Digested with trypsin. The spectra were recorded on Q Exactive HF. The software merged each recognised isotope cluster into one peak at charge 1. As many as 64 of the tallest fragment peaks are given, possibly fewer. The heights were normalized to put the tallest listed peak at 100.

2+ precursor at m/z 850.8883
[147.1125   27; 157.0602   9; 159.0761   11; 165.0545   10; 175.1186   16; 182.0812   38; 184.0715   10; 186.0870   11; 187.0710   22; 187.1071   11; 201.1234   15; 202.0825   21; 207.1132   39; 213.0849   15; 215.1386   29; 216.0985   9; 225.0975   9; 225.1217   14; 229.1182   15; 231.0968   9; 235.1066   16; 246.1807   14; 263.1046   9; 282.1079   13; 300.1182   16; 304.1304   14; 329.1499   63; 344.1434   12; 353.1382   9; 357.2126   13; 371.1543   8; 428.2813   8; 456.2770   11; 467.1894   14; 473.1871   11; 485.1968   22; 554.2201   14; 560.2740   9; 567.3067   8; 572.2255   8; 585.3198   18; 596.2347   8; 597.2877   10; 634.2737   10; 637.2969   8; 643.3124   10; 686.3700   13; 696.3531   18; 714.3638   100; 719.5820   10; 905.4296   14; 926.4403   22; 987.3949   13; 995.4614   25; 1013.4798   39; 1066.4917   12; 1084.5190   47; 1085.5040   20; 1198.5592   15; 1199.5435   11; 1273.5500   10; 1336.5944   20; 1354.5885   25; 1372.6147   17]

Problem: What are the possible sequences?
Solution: KLDVEEPDSANSSFY - 99%

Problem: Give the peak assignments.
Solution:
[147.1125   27 none; 157.0602   9 none; 159.0761   11 internal-SA; 165.0545   10 none; 175.1186   16 none; 182.0812   38 y1; 184.0715   10 internal-NS-H2O; 186.0870   11 internal-AN; 187.0710   22 none; 187.1071   11 none; 201.1234   15 internal-LD-CO; 202.0825   21 internal-NS; 207.1132   39 internal-SF-CO; 213.0849   15 internal-PD; 215.1386   29 none; 216.0985   9 none; 225.0975   9 none; 225.1217   14 none; 229.1182   15 internal-LD; 231.0968   9 none; 235.1066   16 internal-SF; 246.1807   14 none; 263.1046   9 none; 282.1079   13 internal-PDS-H2O; 300.1182   16 internal-PDS; 304.1304   14 none; 329.1499   63 y2; 344.1434   12 internal-DVE; 353.1382   9 none; 357.2126   13 b3; 371.1543   8 internal-PDSA; 428.2813   8 none; 456.2770   11 b4; 467.1894   14 none; 473.1871   11 internal-DVEE; 485.1968   22 y4-H2O; 554.2201   14 none; 560.2740   9 none; 567.3067   8 b5-H2O; 572.2255   8 internal-PDSANS; 585.3198   18 b5; 596.2347   8 none; 597.2877   10 none; 634.2737   10 none; 637.2969   8 none; 643.3124   10 none; 686.3700   13 a6; 696.3531   18 b6-H2O; 714.3638   100 b6; 719.5820   10 none; 905.4296   14 none; 926.4403   22 b8; 987.3949   13 y9; 995.4614   25 b9-H2O; 1013.4798   39 b9; 1066.4917   12 b10-H2O; 1084.5190   47 b10; 1085.5040   20 none; 1198.5592   15 b11; 1199.5435   11 none; 1273.5500   10 none; 1336.5944   20 none; 1354.5885   25 b13-H2O; 1372.6147   17 b13]

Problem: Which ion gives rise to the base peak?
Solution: For m/z 714.3638, the assignment is b6: the first 6 residues (KLDVEE), charge 1+.

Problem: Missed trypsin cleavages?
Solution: 1 missed: after K1.